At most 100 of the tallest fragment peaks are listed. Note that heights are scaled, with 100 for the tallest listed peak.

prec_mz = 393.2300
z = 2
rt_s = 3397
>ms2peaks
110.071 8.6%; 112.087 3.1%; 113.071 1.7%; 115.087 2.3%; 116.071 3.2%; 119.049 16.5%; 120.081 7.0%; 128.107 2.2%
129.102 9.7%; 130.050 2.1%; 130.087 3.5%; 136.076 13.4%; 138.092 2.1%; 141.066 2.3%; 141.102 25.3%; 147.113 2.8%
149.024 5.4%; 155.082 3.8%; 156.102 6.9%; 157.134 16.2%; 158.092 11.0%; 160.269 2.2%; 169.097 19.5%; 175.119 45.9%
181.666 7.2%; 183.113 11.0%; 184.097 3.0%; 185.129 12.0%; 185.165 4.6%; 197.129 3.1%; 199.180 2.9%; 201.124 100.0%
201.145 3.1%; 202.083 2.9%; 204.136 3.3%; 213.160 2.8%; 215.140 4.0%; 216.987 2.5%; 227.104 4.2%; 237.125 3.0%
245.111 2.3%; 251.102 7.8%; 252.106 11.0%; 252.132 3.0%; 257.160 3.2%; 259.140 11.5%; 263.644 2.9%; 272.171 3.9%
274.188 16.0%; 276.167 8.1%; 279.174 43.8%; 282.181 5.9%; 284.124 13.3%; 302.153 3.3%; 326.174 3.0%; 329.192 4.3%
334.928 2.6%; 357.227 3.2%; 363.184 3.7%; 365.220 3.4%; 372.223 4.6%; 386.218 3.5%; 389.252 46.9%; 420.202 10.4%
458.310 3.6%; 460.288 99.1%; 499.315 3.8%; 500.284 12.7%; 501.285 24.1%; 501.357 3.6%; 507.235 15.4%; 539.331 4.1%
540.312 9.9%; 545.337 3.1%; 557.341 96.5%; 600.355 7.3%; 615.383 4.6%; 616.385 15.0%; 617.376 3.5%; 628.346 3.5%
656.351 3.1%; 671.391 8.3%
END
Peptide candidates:
* DLPALTR	high, 95%
Formula: C34H60N10O11; Monoisotopic mass: 784.4443 Da; Mass error: +1.5 ppm; Backbone bonds with an ion: 5 of 6; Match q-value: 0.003; From protein: Bifunctional protein FolD (folD, P9WG81)
Peak assignments: y1 +R 175.119, y2 +T 276.167, y3 +L 389.252, y4 +A 460.288, y5 +P 557.341, y5(2+) 279.174, b3 +DLP 326.174, y1-NH3 158.092, y2-NH3 259.140, y3-NH3 372.223, y5-H2O 539.331, y5-NH3 540.312, a2 201.124, int. PA-CO 141.102, int. AL-CO 157.134, int. PA 169.097, int. AL 185.129, int. LT-H2O 197.129, int. LT 215.140, int. LPA 282.181, immonium R-NH3 112.087

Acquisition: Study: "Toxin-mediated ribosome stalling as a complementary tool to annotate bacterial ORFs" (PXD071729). The sample under study is from Mycobacterium tuberculosis H37Rv. The peptides come from proteins digested with trypsin. Instrument used: Orbitrap Eclipse.